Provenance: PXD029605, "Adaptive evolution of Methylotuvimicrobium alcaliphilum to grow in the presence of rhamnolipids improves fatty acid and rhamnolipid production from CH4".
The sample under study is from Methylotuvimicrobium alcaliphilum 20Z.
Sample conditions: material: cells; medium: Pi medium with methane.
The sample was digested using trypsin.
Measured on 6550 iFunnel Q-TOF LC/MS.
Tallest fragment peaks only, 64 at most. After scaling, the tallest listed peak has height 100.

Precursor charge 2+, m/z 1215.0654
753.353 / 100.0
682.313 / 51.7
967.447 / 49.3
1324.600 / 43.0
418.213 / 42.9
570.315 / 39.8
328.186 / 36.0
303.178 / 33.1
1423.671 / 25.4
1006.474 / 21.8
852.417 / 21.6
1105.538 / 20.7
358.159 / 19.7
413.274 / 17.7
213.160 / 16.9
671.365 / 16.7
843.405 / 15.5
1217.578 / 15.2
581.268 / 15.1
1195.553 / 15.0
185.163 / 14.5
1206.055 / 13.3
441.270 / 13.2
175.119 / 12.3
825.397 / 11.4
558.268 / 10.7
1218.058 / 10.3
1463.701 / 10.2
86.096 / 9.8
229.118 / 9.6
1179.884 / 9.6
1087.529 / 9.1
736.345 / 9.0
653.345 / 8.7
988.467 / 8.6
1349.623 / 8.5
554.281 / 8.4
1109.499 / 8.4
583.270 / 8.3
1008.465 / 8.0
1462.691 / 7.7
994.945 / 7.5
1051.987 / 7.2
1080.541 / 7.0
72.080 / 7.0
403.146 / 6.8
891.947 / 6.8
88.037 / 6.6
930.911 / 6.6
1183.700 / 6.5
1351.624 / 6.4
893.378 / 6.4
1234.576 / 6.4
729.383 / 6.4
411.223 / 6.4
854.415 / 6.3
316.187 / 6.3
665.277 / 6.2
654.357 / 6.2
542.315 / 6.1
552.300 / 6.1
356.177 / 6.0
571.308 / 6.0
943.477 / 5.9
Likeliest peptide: LVDLETGDYVEDIDVATYDQR
How sure: 99%
Modifications: none | Calculated monoisotopic mass: 2428.1282 Da | Error: -4.9 ppm | Share of listed intensity explained: 77% | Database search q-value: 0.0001 | From protein: Na(+)-translocating NADH-quinone reductase subunit C (nqrC, G4STG1) | Location: 94-114 | Protein's organism: Methylotuvimicrobium alcaliphilum | Precursor neutral mass: 2428.116 Da
Fragment annotation: 175.119 is y(1), 303.178 is y(2), 581.268 is y(4), 682.313 is y(5), 753.353 is y(6), 852.417 is y(7), 967.447 is y(8), 1080.541 is y(9), 1195.553 is y(10), 1324.600 is y(11), 1423.671 is y(12), 994.945 is y(17)++, 213.160 is b(2), 328.186 is b(3), 441.270 is b(4), 570.315 is b(5), 671.365 is b(6), 843.405 is b(8), 1006.474 is b(9), 1105.538 is b(10), 1234.576 is b(11), 1349.623 is b(12), 1462.691 is b(13), 665.277 is y(5)-NH3, 552.300 is b(5)-H2O, 653.345 is b(6)-H2O, 825.397 is b(8)-H2O, 988.467 is b(9)-H2O, 1087.529 is b(10)-H2O, 185.163 is a(2), 413.274 is a(4), 542.315 is a(5), 1206.055 is prec-H2O++, 229.118 is int. DL, 358.159 is int. DLE, 403.146 is int. ETGD, 72.080 is Imm-V, 86.096 is Imm-L/I, 1463.701 is b(13) 13C